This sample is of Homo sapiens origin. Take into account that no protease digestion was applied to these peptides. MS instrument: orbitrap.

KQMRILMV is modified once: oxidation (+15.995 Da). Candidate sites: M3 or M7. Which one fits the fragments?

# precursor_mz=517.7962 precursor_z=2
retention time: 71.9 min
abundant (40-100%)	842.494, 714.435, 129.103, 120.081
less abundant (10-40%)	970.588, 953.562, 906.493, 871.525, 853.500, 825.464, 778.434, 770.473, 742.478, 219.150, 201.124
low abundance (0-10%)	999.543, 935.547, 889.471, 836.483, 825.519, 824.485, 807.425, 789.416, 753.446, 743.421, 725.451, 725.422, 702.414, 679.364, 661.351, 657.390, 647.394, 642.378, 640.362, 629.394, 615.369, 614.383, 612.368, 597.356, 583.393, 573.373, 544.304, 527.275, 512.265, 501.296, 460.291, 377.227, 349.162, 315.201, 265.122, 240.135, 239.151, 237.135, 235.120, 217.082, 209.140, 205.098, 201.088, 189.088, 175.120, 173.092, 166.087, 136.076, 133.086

Agreement with b4 at 544.304, b5 at 657.390 and b6 at 770.473 is found for M7 but not for M3. Site = M7; peptide = KQMRILM[Oxidation]V.

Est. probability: 99%
Fragment annotation: 201.124 y2-64 | 239.151 b2-18 | 240.135 b2-17 | 265.122 y2 | 377.227 b6-17^2+ | 527.275 b4-17 | 544.304 b4 | 583.393 y5-64 | 629.394 a5 | 640.362 b5-17 | 647.394 y5 | 657.390 b5 | 714.435 y6-64 | 742.478 a6 | 753.446 b6-17 | 770.473 b6 | 778.434 y6 | 842.494 y7-64 | 889.471 y7-17 | 906.493 y7